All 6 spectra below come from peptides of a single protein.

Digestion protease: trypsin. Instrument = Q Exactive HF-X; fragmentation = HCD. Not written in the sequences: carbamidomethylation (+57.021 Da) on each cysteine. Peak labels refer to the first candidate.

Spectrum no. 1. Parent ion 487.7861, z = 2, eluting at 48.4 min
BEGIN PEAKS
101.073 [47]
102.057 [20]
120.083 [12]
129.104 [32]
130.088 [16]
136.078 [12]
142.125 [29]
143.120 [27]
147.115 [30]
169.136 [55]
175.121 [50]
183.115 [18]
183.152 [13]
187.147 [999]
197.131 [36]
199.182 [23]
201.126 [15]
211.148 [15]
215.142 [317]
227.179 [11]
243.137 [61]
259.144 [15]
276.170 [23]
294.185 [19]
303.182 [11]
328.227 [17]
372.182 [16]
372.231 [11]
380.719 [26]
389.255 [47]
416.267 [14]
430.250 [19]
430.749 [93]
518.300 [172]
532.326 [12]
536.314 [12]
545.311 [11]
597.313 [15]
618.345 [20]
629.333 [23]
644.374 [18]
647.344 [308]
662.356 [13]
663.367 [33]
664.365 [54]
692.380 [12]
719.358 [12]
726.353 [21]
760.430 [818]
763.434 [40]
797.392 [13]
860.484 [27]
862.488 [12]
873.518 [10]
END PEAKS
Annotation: E immonium 102.057, y1 175.121, a2 187.147, b2-18 197.131, II-28 internal 199.182, b2 215.142, II internal 227.179, IE internal 243.137, y2-17 259.144, y2 276.170, b3 328.227, IEE internal 372.182, y3-17 372.231, y6^2+ 380.719, y3 389.255, y4 518.300, y5-18 629.333, y5 647.344, y6 760.430, y7 873.518
Sequence: TIIEELTR (99%)

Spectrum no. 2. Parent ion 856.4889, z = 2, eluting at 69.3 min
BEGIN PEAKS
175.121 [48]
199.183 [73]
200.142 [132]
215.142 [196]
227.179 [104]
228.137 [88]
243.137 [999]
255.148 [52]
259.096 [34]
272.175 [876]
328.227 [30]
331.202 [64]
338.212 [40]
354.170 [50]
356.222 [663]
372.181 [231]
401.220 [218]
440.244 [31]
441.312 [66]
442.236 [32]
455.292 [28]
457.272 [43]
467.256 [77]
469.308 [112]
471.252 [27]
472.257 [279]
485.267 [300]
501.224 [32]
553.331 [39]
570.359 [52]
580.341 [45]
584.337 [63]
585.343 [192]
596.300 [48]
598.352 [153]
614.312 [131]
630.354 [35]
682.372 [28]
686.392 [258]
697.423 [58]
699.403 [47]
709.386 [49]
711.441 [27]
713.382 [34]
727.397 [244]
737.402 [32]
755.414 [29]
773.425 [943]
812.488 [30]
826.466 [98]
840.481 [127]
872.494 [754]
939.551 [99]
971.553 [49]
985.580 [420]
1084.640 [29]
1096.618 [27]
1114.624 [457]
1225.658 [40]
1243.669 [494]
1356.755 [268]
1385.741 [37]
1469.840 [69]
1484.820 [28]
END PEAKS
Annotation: y1 175.121, IL-28 internal 199.183, a2 215.142, IL internal 227.179, b2 243.137, y2-17 255.148, EE internal 259.096, y2 272.175, a3 328.227, b3-18 338.212, LEE-18 internal 354.170, b3 356.222, LEE internal 372.181, y3 401.220, a4 441.312, b4 469.308, EELV internal 471.252, y4 472.257, EILE internal 485.267, a5 570.359, b5-18 580.341, y5 585.343, b5 598.352, y6 686.392, a6 699.403, b6-18 709.386, b6 727.397, y7-18 755.414, y7 773.425, a7 812.488, b7 840.481, y8 872.494, b8 939.551, y9 985.580, y10-18 1096.618, y10 1114.624, y11-18 1225.658, y11 1243.669, y12 1356.755, y13 1469.840
Sequence: LEILEELVSTIAEPR (99%)

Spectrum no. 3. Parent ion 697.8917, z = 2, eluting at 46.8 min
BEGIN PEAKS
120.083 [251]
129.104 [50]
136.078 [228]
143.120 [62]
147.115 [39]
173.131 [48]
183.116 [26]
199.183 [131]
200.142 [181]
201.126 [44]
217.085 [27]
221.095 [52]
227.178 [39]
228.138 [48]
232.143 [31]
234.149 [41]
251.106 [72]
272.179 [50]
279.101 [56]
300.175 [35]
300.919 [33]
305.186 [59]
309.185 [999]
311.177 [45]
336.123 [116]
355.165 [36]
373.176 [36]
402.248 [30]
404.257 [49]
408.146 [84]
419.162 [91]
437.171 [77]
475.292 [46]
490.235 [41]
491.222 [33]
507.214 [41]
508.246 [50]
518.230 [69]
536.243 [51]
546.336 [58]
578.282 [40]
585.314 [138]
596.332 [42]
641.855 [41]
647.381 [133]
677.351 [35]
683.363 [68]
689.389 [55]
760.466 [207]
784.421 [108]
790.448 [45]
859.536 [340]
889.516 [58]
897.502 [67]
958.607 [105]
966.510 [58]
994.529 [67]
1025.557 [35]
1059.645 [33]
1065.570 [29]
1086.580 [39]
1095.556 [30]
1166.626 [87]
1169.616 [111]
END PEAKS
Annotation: y1-18 129.104, Y immonium 136.078, y1 147.115, b2 221.095, y2 234.149, y3 305.186, b3 336.123, GDTV internal 373.176, y4 404.257, b4-18 419.162, b4 437.171, y5 475.292, a5 508.246, b5-18 518.230, b5 536.243, y6 546.336, y7 647.381, y8 760.466, y9 859.536, y10 958.607, y11 1059.645
Sequence: YGDTVVLTAAVASK (99%)

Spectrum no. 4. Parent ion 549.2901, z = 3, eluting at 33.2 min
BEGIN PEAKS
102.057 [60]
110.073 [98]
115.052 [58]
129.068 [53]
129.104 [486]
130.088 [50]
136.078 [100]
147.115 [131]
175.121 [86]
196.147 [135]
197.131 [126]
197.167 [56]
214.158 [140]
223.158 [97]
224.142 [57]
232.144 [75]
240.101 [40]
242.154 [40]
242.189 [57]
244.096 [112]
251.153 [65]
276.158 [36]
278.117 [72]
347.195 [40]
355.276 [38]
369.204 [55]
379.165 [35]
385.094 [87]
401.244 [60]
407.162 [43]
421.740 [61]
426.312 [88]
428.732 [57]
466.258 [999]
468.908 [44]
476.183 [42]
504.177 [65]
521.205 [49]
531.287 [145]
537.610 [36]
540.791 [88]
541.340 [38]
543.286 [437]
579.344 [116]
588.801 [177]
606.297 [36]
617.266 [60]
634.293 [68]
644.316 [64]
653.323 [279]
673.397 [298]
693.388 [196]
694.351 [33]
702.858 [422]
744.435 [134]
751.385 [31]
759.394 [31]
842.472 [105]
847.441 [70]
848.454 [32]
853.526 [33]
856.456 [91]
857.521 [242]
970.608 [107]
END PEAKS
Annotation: E immonium 102.057, y1 175.121, a2 214.158, b2-18 224.142, b2 242.154, y6^2+ 401.244, y11^3+ 468.908, y8^2+ 531.287, prec-18^3+ 543.286, y9^2+ 588.801, y10-18^2+ 644.316, y10^2+ 653.323, y11-17^2+ 694.351, y11^2+ 702.858, y12^2+ 759.394
Sequence: QIVEDMEKNEVRR (99%)
Probable co-eluting peptide: KLLAPGTTAVK (2+), giving y1 147.115, b2 242.189, b3 355.276, b4 426.312, y7 673.397, y8 744.435, b9 853.526, y9 857.521, y10 970.608

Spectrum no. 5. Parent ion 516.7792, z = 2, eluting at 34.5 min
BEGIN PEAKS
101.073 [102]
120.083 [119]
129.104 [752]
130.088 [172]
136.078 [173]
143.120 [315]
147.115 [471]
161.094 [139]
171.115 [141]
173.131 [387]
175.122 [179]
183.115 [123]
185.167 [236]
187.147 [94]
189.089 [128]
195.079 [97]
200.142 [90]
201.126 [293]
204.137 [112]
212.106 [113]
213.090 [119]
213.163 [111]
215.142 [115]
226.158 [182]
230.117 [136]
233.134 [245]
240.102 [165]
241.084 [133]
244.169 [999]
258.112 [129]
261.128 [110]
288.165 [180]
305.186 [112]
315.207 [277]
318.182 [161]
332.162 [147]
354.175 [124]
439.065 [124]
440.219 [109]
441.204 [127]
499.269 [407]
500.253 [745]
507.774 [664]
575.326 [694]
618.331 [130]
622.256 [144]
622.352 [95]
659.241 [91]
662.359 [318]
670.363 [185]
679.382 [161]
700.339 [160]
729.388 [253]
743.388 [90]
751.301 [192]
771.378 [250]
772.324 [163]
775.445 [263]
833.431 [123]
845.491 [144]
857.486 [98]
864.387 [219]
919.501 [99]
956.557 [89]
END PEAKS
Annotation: a1 101.073, y1-18 129.104, y1-17 130.088, Y immonium 136.078, y1 147.115, y2-18 226.158, a2 230.117, b2-18 240.102, b2-17 241.084, y2 244.169, b2 258.112, y5^2+ 288.165, y3 315.207, b4-18 440.219, b4-17 441.204, prec-18^2+ 507.774, y5 575.326, y6 662.359, b6-18 700.339, b7-18 771.378, y7 775.445
Sequence: QELSPYAPK (99%)

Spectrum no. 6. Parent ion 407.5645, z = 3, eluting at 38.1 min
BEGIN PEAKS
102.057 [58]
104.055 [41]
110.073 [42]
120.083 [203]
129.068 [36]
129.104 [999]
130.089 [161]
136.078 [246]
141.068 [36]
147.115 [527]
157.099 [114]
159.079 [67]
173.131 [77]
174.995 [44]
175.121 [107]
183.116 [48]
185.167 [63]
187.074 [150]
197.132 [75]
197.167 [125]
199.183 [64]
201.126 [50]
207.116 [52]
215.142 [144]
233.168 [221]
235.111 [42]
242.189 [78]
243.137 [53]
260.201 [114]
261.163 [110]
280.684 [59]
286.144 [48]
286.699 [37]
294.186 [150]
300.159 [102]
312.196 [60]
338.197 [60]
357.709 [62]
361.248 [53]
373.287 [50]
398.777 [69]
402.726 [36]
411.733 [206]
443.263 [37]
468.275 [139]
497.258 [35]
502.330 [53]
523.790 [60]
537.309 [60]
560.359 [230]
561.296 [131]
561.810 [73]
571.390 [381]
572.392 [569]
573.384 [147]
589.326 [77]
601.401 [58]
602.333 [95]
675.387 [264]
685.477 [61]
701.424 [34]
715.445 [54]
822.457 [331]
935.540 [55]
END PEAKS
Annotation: E immonium 102.057, F immonium 120.083, a2 129.104, b2 157.099, y1 175.121, y5^2+ 280.684, b3 286.144, GEI internal 300.159, y6^2+ 338.197, y7-18^2+ 402.726, y7^2+ 411.733, y8^2+ 468.275, b10^2+ 523.790, y5 560.359, y6 675.387, y7 822.457, y8 935.540
Sequence: VGEIFDGTVKR (99%)

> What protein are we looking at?
Polyribonucleotide nucleotidyltransferase (pnp, A0AAW9JXG9, Carnobacterium maltaromaticum).

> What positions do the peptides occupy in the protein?
YGDTVVLTAAVASK (35-48), QIVEDMEKNEVRR (299-311), LEILEELVSTIAEPR (535-549), QELSPYAPK (550-558), TIIEELTR (614-621), VGEIFDGTVKR (625-635).

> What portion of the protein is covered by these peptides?
The sequence coverage is 70 of 704 residues, equal to 10%.